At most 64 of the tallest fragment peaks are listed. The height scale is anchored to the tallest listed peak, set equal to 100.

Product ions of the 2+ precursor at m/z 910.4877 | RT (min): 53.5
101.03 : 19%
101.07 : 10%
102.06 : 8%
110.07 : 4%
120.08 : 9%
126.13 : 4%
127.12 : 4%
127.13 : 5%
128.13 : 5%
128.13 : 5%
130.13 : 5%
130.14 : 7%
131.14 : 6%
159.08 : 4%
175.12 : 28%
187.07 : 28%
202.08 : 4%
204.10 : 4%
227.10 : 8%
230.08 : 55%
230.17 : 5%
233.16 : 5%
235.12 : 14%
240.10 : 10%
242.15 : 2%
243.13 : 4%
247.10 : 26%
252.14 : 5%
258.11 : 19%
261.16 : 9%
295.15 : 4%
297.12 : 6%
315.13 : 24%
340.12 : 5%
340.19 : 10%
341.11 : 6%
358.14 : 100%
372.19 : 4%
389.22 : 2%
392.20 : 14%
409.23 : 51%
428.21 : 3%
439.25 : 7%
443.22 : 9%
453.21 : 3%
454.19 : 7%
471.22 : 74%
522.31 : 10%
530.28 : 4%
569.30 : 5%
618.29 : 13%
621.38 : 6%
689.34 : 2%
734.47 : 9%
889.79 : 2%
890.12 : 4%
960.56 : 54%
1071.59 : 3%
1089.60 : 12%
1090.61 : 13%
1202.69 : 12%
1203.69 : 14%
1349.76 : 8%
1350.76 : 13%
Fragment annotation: 175.12 (y1 +R), 409.23 (y3 +PH), 522.31 (y4 +I), 621.38 (y5 +V), 734.47 (y6 +L), 960.56 (y8 +PE), 1089.60 (y9 +E), 1202.69 (y10 +L), 1349.76 (y11 +F), 101.03 (b1 +[Carbamyl]-G), 230.08 (b2 +E), 358.14 (b3 +Q), 471.22 (b4 +L), 618.29 (b5 +F), 295.15 (y2-NH3), 392.20 (y3-NH3), 1071.59 (y9-H2O), 340.12 (b3-H2O), 341.11 (b3-NH3), 453.21 (b4-H2O), 454.19 (b4-NH3), 202.08 (a2), 443.22 (a4), 227.10 (internal EP), 233.16 (internal LF-CO), 235.12 (internal PH), 240.10 (internal EQ-H2O), 242.15 (internal QL), 243.13 (internal LE), 258.11 (internal EQ), 261.16 (internal LF), 340.19 (internal LEP), 389.22 (internal QLF), 439.25 (internal PELV), 101.07 (Imm-Q), 102.06 (Imm-E), 110.07 (Imm-H), 120.08 (Imm-F), 1090.61 (y9 isotope), 1203.69 (y10 isotope), 1350.76 (y11 isotope)
Peptide call: [Carbamyl]-GEQLFLEPELVIPHR [firm, 99%]
Modified residues: carbamylation on the N-terminus; Elemental formula: C83H130N22O24; Monoisotopic mass: 1818.9628 Da; Error: -1.1 ppm; Protein's organism: Homo sapiens; Precursor neutral mass: 1818.961 Da

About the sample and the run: The sample is from Homo sapiens. The sample: strain: U1810; material: lung cancer cell line cells; time: 32 h after transfection; method: TMT-10plex, HiRIEF, Q Exactive. The digest was prepared with trypsin. Ion dissociation was performed by HCD.